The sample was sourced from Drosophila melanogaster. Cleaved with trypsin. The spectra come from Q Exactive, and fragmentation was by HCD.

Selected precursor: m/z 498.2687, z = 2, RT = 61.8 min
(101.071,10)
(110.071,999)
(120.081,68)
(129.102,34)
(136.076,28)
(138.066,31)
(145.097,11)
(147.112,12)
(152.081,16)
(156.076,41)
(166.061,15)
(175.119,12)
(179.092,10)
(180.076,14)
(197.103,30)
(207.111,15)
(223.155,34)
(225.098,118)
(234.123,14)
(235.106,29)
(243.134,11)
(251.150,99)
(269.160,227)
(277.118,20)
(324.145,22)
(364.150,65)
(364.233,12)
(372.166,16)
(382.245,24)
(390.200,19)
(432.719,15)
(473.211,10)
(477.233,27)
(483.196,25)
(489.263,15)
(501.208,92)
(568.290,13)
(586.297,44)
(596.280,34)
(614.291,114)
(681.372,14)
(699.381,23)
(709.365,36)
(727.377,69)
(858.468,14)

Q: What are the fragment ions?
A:
269.160 → y(2) +HL
382.245 → y(3) +I
858.468 → y(7)
225.098 → b(2) +HS
372.166 → b(3) +F
501.208 → b(4) +E
614.291 → b(5) +I
727.377 → b(6) +I
432.719 → b(7)++ +H
251.150 → y(2)-H2O
364.233 → y(3)-H2O
483.196 → b(4)-H2O
596.280 → b(5)-H2O
709.365 → b(6)-H2O
197.103 → a(2)
473.211 → a(4)
586.297 → a(5)
699.381 → a(6)
489.263 → precursor-H2O++
207.111 → int. SF-CO
235.106 → int. SF
243.134 → int. EI
277.118 → int. FE
364.150 → int. SFE
390.200 → int. FEI
477.233 → int. SFEI
110.071 → Imm-H
120.081 → Imm-F

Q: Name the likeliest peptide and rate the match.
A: HSFEIIHL
Confidence: confident

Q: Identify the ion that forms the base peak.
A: What appears at m/z 110.071 is Imm-H, namely the immonium ion of histidine.

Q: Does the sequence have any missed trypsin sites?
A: Missed cleavages: none.

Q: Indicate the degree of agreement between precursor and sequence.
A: The error is -0.8 ppm relative to the theoretical m/z of 498.2691.